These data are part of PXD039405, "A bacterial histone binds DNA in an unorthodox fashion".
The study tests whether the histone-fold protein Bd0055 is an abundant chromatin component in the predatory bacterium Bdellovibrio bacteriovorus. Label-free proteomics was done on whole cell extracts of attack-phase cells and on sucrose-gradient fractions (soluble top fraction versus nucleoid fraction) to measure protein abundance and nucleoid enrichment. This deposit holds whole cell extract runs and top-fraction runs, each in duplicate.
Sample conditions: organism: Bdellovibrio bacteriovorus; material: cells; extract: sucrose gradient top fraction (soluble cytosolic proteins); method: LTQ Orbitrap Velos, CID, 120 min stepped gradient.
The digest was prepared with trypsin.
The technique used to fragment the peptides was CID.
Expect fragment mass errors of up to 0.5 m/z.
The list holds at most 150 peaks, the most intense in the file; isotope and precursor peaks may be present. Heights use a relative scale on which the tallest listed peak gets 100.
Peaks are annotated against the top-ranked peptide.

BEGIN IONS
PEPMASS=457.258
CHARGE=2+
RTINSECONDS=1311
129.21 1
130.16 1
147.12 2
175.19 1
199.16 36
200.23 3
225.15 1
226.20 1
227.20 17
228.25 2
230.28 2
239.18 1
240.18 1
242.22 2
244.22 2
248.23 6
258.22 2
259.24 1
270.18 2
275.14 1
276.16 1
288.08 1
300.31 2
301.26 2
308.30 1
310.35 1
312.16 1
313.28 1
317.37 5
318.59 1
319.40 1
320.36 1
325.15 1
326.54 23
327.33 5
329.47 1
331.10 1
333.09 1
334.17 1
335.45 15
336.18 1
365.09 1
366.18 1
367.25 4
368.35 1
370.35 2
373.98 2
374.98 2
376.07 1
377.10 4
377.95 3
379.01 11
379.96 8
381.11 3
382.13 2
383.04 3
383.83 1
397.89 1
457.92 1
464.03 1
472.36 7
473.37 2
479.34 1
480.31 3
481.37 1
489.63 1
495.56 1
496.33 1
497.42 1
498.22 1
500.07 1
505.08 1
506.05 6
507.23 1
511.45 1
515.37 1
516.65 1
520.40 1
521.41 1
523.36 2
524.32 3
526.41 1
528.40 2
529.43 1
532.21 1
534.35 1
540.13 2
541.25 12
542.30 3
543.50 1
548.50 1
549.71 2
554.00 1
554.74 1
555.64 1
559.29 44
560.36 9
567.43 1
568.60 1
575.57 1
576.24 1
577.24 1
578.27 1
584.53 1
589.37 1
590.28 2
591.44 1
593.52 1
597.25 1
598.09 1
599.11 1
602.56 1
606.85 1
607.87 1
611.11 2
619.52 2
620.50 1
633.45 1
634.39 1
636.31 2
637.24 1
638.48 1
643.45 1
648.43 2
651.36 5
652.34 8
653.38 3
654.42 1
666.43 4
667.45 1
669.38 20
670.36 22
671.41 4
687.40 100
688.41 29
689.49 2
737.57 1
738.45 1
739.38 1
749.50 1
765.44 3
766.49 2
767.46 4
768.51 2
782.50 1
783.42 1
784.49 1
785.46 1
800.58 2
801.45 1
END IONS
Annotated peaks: 687.40 [y_6+]; 559.29 [y_5+]; 199.16 [a_2+]; 688.41 [y_6+ 13C]; 670.36 [y_6-NH3+]; 669.38 [y_6-H2O+]; 227.20 [b_2+]; 335.45 [y_6-H2O++]; 541.25 [y_5-H2O+]; 560.36 [y_5+ 13C]; 472.36 [y_4+]; 248.23 [y_2+]; 367.25 [y_3-H2O+]; 671.41 [y_6-NH3+ 13C]; 767.46 [b_7+]; 666.43 [b_6+]; 800.58 [y_7+]; 473.37 [y_4+ 13C]; 768.51 [b_7+ 13C]; 368.35 [y_3-H2O+ 13C]; 801.45 [y_7+ 13C]; 667.45 [b_6+ 13C]
Matches:
1. LIQSSHTK: almost certain
Molecular formula: C39H68N12O13
Theoretical neutral mass: 912.5029 Da
Intensity explained: 60%
Backbone bonds with an ion: 6 of 7
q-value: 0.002
From protein: AMP-ligase (Bd3151, Q6MIK4)
Precursor neutral mass: 912.501 Da
Order taken from the database: S5-H6